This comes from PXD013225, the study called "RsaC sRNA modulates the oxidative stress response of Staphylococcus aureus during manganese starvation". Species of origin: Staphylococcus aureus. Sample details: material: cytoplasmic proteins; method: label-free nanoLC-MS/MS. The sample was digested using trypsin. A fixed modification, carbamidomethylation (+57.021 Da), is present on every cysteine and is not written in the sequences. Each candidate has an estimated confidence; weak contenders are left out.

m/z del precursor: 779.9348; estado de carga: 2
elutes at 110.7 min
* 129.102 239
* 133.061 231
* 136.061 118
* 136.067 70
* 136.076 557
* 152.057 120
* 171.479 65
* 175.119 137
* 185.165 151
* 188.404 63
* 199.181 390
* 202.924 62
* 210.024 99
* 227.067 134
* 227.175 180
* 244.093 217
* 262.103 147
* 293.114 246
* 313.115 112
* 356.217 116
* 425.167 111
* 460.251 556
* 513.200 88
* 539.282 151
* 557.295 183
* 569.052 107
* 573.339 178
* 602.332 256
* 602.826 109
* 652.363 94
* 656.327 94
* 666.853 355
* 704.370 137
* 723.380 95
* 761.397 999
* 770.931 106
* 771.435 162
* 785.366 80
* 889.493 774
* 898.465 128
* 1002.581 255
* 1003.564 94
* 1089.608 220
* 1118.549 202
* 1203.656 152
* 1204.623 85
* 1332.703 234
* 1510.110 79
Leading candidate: LIENSIKGMLPSTR, probability 0.99
Modified residues: none | Elemental formula: C67H119N19O21S | Theoretical neutral mass: 1557.8549 Da | Mass error: +0.1 ppm | Explained intensity: 62% | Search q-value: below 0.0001 | From protein: Large ribosomal subunit protein uL13 (rplM, Q99S51) | Position in protein: 101-114 | Taxon: Staphylococcus aureus | Order not shown by the fragments: P11-T13
Ion assignments:
| m/z | ion |
|---|---|
| 761.40 | y7 |
| 889.49 | y8 |
| 460.25 | y4 |
| 199.18 | a2 |
| 666.85 | y12++ |
| 602.33 | y11++ |
| 1002.58 | y9 |
| 1332.70 | y12 |
| 1089.61 | y10 |
| 244.09 | EN internal |
| 557.30 | b5 |
| 227.18 | b2 |
| 573.34 | y5 |
| 771.44 | prec-NH3++ |
| 1203.66 | y11 |
| 539.28 | b5-H2O |
| 175.12 | y1 |
| 704.37 | y6 |
| 356.22 | b3 |
| 770.93 | prec-H2O++ |
| 723.38 | y13++ |
| 652.36 | b6-H2O |